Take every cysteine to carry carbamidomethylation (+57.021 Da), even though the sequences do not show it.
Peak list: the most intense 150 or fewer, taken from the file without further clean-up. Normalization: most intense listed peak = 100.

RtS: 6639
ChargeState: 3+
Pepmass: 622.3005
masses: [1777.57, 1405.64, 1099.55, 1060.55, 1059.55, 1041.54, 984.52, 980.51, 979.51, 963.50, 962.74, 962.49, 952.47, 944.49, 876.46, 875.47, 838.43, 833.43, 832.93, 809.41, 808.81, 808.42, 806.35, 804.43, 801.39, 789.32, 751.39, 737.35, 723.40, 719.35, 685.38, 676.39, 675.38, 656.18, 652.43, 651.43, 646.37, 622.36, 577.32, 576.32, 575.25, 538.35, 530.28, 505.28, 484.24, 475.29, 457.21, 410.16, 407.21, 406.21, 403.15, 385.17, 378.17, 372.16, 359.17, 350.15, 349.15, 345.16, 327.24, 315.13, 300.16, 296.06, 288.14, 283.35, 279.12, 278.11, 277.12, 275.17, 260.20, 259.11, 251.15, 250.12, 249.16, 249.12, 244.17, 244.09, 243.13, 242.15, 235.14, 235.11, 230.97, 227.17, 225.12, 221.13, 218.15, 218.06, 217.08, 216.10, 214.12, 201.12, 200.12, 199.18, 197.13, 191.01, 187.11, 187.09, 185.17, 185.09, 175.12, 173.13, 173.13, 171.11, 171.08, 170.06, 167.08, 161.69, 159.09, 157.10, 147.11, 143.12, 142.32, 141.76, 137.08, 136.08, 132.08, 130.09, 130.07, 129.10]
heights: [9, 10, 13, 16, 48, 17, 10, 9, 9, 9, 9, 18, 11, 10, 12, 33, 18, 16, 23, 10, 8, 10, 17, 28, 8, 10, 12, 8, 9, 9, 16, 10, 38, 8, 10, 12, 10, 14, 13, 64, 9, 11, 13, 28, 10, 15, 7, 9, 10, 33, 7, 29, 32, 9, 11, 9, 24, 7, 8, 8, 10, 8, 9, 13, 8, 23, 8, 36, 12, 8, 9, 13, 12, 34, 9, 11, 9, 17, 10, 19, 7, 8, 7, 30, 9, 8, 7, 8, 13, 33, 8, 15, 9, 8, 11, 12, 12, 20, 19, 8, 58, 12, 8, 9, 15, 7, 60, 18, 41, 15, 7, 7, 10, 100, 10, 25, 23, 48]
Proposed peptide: GDVNYAWPSAEVAVMGAK [0.98]
Mods: none
Elemental formula: C83H125N21O26S
Theoretical neutral mass: 1863.8825 Da
Precursor error: -1.5 ppm
Backbone bonds with an ion: 11 of 17
From protein: Propionyl-CoA carboxylase beta chain, mitochondrial (pccb, A0A8C4H9D3)
Location: 470-487
Protein's organism: Dicentrarchus labrax
Observed mass: 1863.880 Da
Stretches of unproven order: G1-W7
Annotation:
147.11 → y1
218.15 → y2
275.17 → y3
406.21 → y4
505.28 → y5
576.32 → y6
675.38 → y7
804.43 → y8
875.47 → y9
962.49 → y10
1059.55 → y11
530.28 → y11²⁺
806.35 → b7
129.10 → y1-H2O
130.09 → y1-NH3
201.12 → y2-NH3
944.49 → y10-H2O
1041.54 → y11-H2O
789.32 → b7-NH3
288.14 → int. VMG
300.16 → int. AEV
349.15 → int. NYA
359.17 → int. AVMG
385.17 → int. PSAE
484.24 → int. PSAEV
136.08 → immonium Y
159.09 → immonium W
137.08 → immonium Y isotope
350.15 → int. NYA isotope
407.21 → y4 isotope
577.32 → y6 isotope
676.39 → y7 isotope
876.46 → y9 isotope
963.50 → y10 isotope
1060.55 → y11 isotope

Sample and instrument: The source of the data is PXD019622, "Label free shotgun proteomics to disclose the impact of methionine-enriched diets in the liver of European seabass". The origin of the sample is Dicentrarchus labrax. Recorded for this sample: material: liver; time: 85 days of feeding. Digest: trypsin. The instrument used was Q Exactive.